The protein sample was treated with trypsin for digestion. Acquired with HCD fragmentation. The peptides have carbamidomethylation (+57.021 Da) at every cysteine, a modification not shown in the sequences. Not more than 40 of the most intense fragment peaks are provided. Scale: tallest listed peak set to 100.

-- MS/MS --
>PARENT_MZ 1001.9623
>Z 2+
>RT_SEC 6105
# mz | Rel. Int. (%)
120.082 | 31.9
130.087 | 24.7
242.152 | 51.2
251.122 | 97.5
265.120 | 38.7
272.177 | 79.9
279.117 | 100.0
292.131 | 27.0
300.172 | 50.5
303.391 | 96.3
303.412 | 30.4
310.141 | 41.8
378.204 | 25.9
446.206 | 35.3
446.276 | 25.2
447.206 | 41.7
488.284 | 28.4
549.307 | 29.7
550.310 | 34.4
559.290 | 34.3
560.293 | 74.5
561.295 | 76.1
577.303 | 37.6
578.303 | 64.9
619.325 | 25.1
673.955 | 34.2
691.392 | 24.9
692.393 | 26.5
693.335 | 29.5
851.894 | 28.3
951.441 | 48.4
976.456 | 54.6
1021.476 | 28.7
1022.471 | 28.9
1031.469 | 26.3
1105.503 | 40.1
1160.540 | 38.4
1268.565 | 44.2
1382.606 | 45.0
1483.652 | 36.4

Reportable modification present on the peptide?
None.

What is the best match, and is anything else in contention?
MFIGATNYENNEMNNIK
Confidence: 99%

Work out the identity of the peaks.
F immonium 120.082 | y1-NH3 130.087 | internal IGA 242.152 | a2 251.122 | b2 279.117 | y4 488.284 | y5 619.325 | y8 976.456 | y9 1105.503 | y10 1268.565 | y11 1382.606 | y12 1483.652

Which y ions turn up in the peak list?
y4, y5, y8, y9, y10, y11 and y12.